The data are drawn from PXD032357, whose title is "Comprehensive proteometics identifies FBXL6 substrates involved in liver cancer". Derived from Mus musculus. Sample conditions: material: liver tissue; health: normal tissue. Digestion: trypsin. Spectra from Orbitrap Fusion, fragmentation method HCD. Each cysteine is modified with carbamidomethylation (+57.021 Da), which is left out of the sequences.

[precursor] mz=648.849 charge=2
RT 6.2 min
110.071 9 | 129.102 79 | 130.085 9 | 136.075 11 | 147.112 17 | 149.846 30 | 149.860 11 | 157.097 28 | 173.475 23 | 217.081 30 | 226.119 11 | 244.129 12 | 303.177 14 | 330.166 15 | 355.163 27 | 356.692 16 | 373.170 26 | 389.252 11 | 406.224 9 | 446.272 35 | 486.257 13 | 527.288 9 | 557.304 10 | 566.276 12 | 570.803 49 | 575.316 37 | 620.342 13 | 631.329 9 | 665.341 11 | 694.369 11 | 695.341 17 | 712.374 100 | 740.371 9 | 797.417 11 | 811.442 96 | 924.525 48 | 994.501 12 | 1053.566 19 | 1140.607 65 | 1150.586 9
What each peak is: Imm-H 110.071, a(2) 129.102, y(1)-NH3 130.085, y(1) 147.112, b(2) 157.097, internal-SE 217.081, b(3)-H2O 226.119, b(3) 244.129, internal-SEI 330.166, b(4)-H2O 355.163, y(5)^2+ 356.692, b(4) 373.170, y(2) 389.252, y(6)^2+ 406.224, y(3) 446.272, b(5) 486.257, y(8)^2+ 527.288, y(4)-H2O 557.304, y(9)^2+ 570.803, y(4) 575.316, y(10)^2+ 620.342, y(5)-H2O 694.369, y(5)-NH3 695.341, y(5) 712.374, y(6) 811.442, y(7) 924.525, y(8) 1053.566, y(9) 1140.607, b(10) 1150.586
Assignment: GVSEIVHEGK[GG]K
Reliability: 0.99
Alternative assignments: none found
Modifications: a diglycine remnant of ubiquitin on K10
Intensity explained: 85%
Bonds covered: 10 of 10
Order taken from the database: none